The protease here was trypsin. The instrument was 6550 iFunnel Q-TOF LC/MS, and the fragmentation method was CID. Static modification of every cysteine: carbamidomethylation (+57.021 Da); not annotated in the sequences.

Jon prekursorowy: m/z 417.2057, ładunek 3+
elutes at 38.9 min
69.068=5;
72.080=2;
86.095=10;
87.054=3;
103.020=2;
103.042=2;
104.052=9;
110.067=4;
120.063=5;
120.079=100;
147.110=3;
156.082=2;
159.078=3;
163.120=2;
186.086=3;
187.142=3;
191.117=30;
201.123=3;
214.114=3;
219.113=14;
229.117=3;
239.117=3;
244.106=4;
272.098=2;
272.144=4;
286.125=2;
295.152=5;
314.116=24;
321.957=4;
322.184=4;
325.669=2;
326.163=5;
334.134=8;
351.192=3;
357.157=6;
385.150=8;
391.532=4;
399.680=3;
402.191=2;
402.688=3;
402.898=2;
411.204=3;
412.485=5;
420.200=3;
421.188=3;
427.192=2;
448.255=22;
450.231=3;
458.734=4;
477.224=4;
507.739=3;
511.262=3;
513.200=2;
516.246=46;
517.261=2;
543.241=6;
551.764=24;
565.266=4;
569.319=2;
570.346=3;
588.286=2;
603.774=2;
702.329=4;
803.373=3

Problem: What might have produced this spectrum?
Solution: FADLTNHEFR (0.99)

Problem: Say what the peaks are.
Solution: 120.079 is imm(F), 516.246 is y8²⁺, 191.117 is a2, 551.764 is y9²⁺, 219.113 is b2, 86.095 is imm(L/I), 334.134 is b3, 702.329 is y5, 458.734 is y7²⁺, 322.184 is y2, 229.117 is int(DL), 803.373 is y6, 201.123 is int(DL-CO), 507.739 is y8-NH3²⁺, 87.054 is imm(N), 588.286 is y4, 402.191 is y6²⁺

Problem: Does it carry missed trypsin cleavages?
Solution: No.

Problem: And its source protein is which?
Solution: Vignain (L484_018940, W9RJW0, Morus notabilis), residues 87 to 96.